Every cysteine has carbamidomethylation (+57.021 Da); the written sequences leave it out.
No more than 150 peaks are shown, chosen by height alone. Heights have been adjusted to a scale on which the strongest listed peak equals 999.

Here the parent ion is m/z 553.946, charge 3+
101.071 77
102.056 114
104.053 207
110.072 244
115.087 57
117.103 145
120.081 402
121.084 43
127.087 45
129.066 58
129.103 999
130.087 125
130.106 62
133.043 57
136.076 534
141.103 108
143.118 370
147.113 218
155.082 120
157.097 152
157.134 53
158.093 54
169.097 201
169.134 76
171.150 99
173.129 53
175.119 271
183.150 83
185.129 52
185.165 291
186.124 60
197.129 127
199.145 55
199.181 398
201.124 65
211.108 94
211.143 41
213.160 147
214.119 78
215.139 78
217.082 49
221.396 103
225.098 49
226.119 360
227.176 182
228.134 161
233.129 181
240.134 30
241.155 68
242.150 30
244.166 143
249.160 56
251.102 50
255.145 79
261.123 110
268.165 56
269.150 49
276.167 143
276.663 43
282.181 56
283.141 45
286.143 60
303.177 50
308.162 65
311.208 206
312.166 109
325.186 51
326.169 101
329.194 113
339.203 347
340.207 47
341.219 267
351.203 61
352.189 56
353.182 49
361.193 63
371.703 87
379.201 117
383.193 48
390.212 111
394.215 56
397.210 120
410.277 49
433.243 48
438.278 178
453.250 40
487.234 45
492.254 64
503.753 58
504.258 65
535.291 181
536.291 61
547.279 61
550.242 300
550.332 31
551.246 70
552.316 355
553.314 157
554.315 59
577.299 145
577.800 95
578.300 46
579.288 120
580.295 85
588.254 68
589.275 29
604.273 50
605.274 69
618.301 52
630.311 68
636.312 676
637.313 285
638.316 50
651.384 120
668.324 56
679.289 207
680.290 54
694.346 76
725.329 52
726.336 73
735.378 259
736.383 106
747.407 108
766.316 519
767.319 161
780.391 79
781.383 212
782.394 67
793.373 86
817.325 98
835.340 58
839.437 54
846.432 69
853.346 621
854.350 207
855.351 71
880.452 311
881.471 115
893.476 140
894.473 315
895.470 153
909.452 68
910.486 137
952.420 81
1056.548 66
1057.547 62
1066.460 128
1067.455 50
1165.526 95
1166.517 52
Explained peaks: 129.103: a2, 853.346: y7, 766.316: y6, 226.119: int PGA, 552.316: int PGAIVN, 339.203: int PGAI, 550.242: y4, 175.119: y1, 341.219: int GAIV, 679.289: y5, 854.350: y7 13C, 767.319: y6 13C, 157.097: b2, 1066.460: y9, 390.212: y3, 1165.526: y10, 952.420: y8, 101.071: Q immonium, 855.351: y7 13C2, 551.246: y4 13C, 130.106: a2 13C, 835.340: y7-H2O, 133.043: C(cam) immonium, 158.093: y1-NH3, 680.290: y5 13C, 325.186: int VPGA, 303.177: y2, 1067.455: y9 13C, 340.207: int PGAI 13C, 242.150: int GAI
Suggested sequence: GVPGAIVNVSSQ(+0.98)CSQR (confidence 90%)
Modified residues: deamidation on Q12
Elemental formula: C67H114N22O25S
Monoisotopic mass: 1658.8046 Da
Matched intensity: 30%
Cleavages seen: 11 of 15
From protein: L-xylulose reductase (DCXR, Q7Z4W1)
Position in protein: 126-141
Observed mass: 1658.816 Da
Residues whose order the peaks leave open: G1-V2, P3-I6

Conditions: The material is from Homo sapiens. Sample details: material: liver tissue; method: LC-MS/MS, Q Exactive HF. Digestion enzyme: trypsin. Tandem mass spectra were obtained by HCD.